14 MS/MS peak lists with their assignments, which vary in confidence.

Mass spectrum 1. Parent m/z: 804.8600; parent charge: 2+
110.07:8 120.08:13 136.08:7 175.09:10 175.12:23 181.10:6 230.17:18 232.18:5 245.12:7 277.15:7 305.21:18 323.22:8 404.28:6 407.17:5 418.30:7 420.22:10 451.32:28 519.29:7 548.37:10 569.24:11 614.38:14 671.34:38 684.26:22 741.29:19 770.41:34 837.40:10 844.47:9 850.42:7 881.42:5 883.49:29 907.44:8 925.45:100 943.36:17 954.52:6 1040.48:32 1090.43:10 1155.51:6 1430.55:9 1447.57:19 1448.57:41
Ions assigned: 120.08 -> imm F; 175.12 -> y1; 245.12 -> y2-NH3; 305.21 -> cleaved tag; 407.17 -> int GW[+15.9949]F; 420.22 -> y4; 519.29 -> y5; 569.24 -> b2; 684.26 -> b3; 741.29 -> b4; 850.42 -> y7-H2O; 907.44 -> y8-H2O; 925.45 -> y8; 943.36 -> b5; 1040.48 -> y9; 1090.43 -> b6; 1155.51 -> y10
Likeliest peptide: [+304.2071]-C[+45.9877]DDGW[+15.9949]FVGTSR
Probability correct: 40%
Also possible: none of these (confidence 60%)

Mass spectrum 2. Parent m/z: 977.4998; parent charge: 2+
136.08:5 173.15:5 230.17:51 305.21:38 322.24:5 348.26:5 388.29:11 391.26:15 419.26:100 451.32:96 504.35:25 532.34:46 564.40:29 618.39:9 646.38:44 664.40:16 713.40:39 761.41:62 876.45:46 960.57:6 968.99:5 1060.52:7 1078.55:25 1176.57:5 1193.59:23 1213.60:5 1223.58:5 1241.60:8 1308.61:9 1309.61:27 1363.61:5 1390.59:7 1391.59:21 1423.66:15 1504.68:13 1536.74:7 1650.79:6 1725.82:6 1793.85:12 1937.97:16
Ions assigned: 136.08 -> imm Y; 305.21 -> cleaved tag; 391.26 -> a1; 419.26 -> b1; 451.32 -> y1; 504.35 -> a2; 532.34 -> b2; 564.40 -> y2; 618.39 -> a3; 646.38 -> b3; 713.40 -> y3; 761.41 -> b4; 876.45 -> b5; 968.99 -> p-NH3++; 1060.52 -> b7-H2O; 1193.59 -> y7; 1213.60 -> a8; 1223.58 -> b8-H2O; 1241.60 -> b8; 1308.61 -> y8; 1390.59 -> b9
Likeliest peptide: [+304.2071]-NINN[+0.9840]DTTYC[+45.9877]IK[+304.2071]
Probability correct: 90%

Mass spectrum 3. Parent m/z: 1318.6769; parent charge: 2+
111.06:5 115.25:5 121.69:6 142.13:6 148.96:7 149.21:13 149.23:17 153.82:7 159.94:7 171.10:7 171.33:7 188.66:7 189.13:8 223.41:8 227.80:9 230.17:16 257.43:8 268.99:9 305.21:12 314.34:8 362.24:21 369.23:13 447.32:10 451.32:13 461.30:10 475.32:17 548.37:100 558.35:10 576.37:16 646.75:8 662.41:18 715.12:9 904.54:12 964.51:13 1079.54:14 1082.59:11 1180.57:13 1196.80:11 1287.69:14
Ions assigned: 305.21 -> cleaved tag; 362.24 -> b1; 447.32 -> a2; 451.32 -> y1; 475.32 -> b2; 548.37 -> y2; 558.35 -> b3-H2O; 576.37 -> b3; 662.41 -> y3; 904.54 -> y5; 964.51 -> b6; 1079.54 -> b7; 1180.57 -> b8
Likeliest peptide: (tmtpro)-GITW(ox)GEDTLM(ox)EYLENPK(tmtpro)
Probability correct: 70%
Also possible: none of these (confidence 30%)

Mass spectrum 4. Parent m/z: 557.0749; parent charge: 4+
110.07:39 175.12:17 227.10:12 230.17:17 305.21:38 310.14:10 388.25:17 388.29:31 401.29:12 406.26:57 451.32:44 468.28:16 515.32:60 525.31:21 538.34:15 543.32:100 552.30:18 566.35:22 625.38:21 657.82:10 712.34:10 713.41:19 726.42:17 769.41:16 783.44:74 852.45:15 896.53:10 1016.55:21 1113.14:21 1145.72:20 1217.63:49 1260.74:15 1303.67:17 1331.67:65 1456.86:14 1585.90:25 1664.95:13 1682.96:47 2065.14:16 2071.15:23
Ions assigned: 110.07 -> imm H; 227.10 -> int PE; 305.21 -> cleaved tag; 310.14 -> int PET(-h2o); 406.26 -> b1; 451.32 -> y1; 515.32 -> a2; 525.31 -> b2-H2O; 543.32 -> b2; 566.35 -> y2; 713.41 -> y3; 769.41 -> b4; 852.45 -> b5; 1113.14 -> p++; 1145.72 -> y4; 1260.74 -> y5; 1456.86 -> y7; 1585.90 -> y8; 1664.95 -> y9-H2O; 1682.96 -> y9
Likeliest peptide: (tmtpro)-THPET(-h2o)LDK(tmtpro)FDK(tmtpro)
Probability correct: 55%
Also possible: (tmtpro)-THPETLD(-h2o)K(tmtpro)FDK(tmtpro) (confidence 30%); none of these (confidence 15%)
The fragments leave the site open.

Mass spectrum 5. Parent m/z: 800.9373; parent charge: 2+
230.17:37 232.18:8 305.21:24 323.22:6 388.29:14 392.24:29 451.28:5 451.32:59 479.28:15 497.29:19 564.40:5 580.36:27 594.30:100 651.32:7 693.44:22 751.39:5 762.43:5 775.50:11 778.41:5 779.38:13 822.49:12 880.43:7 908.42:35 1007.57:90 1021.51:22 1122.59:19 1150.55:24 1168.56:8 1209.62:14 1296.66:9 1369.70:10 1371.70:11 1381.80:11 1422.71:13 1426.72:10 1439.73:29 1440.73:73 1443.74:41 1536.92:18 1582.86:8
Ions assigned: 305.21 -> cleaved tag; 392.24 -> b1; 451.28 -> a2; 451.32 -> y1; 479.28 -> b2; 580.36 -> y2; 594.30 -> b3; 651.32 -> b4; 693.44 -> y3; 751.39 -> a5; 779.38 -> b5; 822.49 -> y4; 880.43 -> a6; 908.42 -> b6; 1007.57 -> y6; 1021.51 -> b7; 1122.59 -> y7; 1150.55 -> b8; 1209.62 -> y8
Likeliest peptide: (tmtpro)-SSN(deam)GQELEK(tmtpro)
Probability correct: 99%

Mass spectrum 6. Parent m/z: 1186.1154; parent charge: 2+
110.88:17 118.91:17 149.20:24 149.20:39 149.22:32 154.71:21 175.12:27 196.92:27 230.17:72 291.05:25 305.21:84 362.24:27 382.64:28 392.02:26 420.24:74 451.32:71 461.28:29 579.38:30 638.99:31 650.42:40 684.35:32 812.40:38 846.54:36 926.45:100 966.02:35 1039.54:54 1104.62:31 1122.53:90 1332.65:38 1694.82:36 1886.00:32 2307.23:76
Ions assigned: 305.21 -> cleaved tag; 420.24 -> b1; 451.32 -> y1; 579.38 -> y2; 650.42 -> y3; 684.35 -> b3; 812.40 -> b4; 926.45 -> b5; 1039.54 -> b6; 1104.62 -> y7-CH4SO
Likeliest peptide: (tmtpro)-DTYQNLYEEM(ox)LAQK(tmtpro) via the M+1 peak
Probability correct: 99%

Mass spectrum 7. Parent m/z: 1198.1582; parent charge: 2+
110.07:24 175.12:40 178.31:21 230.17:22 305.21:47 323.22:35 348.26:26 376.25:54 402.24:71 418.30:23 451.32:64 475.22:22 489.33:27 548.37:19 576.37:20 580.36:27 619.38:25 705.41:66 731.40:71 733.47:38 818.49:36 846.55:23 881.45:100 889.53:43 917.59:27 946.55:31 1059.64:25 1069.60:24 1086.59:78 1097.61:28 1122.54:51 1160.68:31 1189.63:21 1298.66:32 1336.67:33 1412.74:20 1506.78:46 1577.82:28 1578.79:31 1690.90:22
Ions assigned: 175.12 -> y1; 305.21 -> cleaved tag; 348.26 -> a1; 376.25 -> b1; 402.24 -> y3; 489.33 -> b2; 548.37 -> a3; 576.37 -> b3; 705.41 -> b4; 731.40 -> y6; 818.49 -> b5; 889.53 -> b6; 946.55 -> b7; 1059.64 -> b8; 1122.54 -> y9; 1160.68 -> b9; 1189.63 -> p-NH3++; 1336.67 -> y11; 1506.78 -> y13; 1577.82 -> y14; 1690.90 -> y15
Likeliest peptide: (tmtpro)-ALSEIAGITLP(ox)YDTLDQVR
Probability correct: 70%
Also possible: none of these (confidence 30%)

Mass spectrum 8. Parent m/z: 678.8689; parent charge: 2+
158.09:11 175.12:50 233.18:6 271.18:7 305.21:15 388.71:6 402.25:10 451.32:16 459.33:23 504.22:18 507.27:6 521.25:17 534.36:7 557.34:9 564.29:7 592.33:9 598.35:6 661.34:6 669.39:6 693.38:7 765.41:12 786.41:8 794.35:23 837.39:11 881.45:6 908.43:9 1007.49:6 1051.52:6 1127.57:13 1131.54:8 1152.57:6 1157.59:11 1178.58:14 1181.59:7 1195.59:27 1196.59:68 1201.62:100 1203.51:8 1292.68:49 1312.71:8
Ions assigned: 158.09 -> y1-NH3; 175.12 -> y1; 271.18 -> y2-NH3; 305.21 -> cleaved tag; 592.33 -> b3; 693.38 -> b4; 765.41 -> y7; 881.45 -> b6; 1051.52 -> b8-H2O
Likeliest peptide: (tmtpro)-GTETTSSTLR
Probability correct: 80%
Also possible: none of these (confidence 20%)

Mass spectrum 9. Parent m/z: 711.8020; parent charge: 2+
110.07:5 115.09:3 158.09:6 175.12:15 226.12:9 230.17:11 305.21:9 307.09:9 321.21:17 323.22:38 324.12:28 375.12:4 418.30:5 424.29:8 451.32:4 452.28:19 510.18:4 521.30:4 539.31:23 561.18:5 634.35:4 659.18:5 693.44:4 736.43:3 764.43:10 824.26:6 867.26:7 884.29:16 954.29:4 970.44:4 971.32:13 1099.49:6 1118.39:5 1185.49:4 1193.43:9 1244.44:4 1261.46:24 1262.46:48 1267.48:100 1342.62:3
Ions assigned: 158.09 -> y1-NH3; 175.12 -> y1; 305.21 -> cleaved tag; 307.09 -> y2-NH3; 324.12 -> y2; 375.12 -> int PQC[+45.9877]; 424.29 -> a1; 452.28 -> b1; 510.18 -> y4; 521.30 -> b2-H2O; 539.31 -> b2; 561.18 -> int PQC[+45.9877]GE; 659.18 -> y5; 736.43 -> a4; 764.43 -> b4; 867.26 -> y7-NH3; 884.29 -> y7; 954.29 -> y8-NH3; 970.44 -> b6; 971.32 -> y8; 1099.49 -> b7
Likeliest peptide: [+304.2071]-FSPQC[+45.9877]GEC[+45.9877]R
Probability correct: 90%

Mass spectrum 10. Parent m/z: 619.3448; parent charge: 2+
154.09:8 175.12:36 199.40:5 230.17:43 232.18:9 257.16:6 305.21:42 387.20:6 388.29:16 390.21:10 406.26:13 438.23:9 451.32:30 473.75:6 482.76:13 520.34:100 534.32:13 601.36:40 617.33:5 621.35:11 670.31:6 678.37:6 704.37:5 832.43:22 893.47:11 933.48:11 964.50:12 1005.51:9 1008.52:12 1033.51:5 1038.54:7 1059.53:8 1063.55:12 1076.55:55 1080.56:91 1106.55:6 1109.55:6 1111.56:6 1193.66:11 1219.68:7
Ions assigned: 175.12 -> y1; 257.16 -> y2-NH3; 305.21 -> cleaved tag; 406.26 -> b1; 534.32 -> b3; 617.33 -> y6; 621.35 -> b4; 678.37 -> b5; 704.37 -> y7; 832.43 -> y9; 893.47 -> b7; 964.50 -> b8
Likeliest peptide: (tmtpro)-TGASGTNAVR
Probability correct: 99%

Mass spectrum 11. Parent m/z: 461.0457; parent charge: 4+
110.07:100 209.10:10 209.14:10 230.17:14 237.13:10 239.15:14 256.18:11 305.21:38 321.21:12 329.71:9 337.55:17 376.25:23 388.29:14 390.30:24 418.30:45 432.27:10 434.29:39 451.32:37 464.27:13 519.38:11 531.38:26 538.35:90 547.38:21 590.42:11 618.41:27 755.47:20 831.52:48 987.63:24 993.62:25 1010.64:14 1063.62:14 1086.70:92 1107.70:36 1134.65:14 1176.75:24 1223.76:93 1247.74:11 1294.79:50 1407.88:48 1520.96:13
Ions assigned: none
Likeliest peptide: unknown

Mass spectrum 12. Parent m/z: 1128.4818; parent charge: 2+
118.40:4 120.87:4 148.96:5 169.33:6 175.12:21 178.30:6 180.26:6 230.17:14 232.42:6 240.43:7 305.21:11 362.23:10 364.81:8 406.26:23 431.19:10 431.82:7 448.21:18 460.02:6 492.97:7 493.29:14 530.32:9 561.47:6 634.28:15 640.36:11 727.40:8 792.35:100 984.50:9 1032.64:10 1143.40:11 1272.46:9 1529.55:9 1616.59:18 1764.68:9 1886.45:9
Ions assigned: 175.12 -> y1; 305.21 -> cleaved tag; 406.26 -> b1; 431.19 -> y4-NH3; 448.21 -> y4; 493.29 -> b2; 634.28 -> y6; 640.36 -> b3; 727.40 -> b4; 792.35 -> y8; 984.50 -> b6; 1143.40 -> y11
Likeliest peptide: [+304.2071]-TSFSQEQSC[+45.9877]DSAGEGSER via the M+1 peak
Probability correct: 90%

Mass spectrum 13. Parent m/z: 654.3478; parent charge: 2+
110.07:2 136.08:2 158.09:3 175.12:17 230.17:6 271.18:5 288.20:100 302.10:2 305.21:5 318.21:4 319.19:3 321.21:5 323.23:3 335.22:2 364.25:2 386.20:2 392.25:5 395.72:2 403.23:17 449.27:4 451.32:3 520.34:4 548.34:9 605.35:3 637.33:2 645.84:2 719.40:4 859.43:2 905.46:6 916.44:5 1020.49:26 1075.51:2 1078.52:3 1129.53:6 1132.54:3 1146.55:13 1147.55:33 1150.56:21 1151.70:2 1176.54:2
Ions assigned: 158.09 -> y1-NH3; 175.12 -> y1; 271.18 -> y2-NH3; 288.20 -> y2; 302.10 -> int ADD; 305.21 -> cleaved tag; 364.25 -> a1; 386.20 -> y3-NH3; 392.25 -> b1; 403.23 -> y3; 449.27 -> b2; 520.34 -> a3; 548.34 -> b3; 605.35 -> b4; 645.84 -> p-NH3++; 719.40 -> b5; 859.43 -> y8; 905.46 -> b7; 916.44 -> y9; 1020.49 -> b8
Likeliest peptide: (tmtpro)-SGVGNADDLR
Probability correct: 99%

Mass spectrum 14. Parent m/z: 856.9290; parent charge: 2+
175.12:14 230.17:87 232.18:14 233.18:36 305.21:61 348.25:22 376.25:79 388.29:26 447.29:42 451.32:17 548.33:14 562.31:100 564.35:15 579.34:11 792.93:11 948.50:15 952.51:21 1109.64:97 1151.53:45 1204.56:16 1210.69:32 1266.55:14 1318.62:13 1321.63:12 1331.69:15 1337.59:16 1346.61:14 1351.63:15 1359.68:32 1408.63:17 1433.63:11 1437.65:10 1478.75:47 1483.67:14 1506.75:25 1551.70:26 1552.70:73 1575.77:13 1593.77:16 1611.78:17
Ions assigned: 305.21 -> cleaved tag; 348.25 -> a1; 376.25 -> b1; 447.29 -> b2; 548.33 -> int DK[+304.2071]; 562.31 -> b3; 1109.64 -> b5; 1151.53 -> y7; 1210.69 -> b6; 1266.55 -> y8; 1331.69 -> a7; 1337.59 -> y9; 1359.68 -> b7; 1478.75 -> a8; 1506.75 -> b8; 1575.77 -> b9-H2O; 1593.77 -> b9
Likeliest peptide: [+304.2071]-AADK[+304.2071]DTC[+45.9877]FST
Probability correct: 90%

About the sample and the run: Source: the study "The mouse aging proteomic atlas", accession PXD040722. Species of origin: Mus musculus. Peptides were produced with trypsin as the protease. Recorded on Orbitrap Fusion Lumos.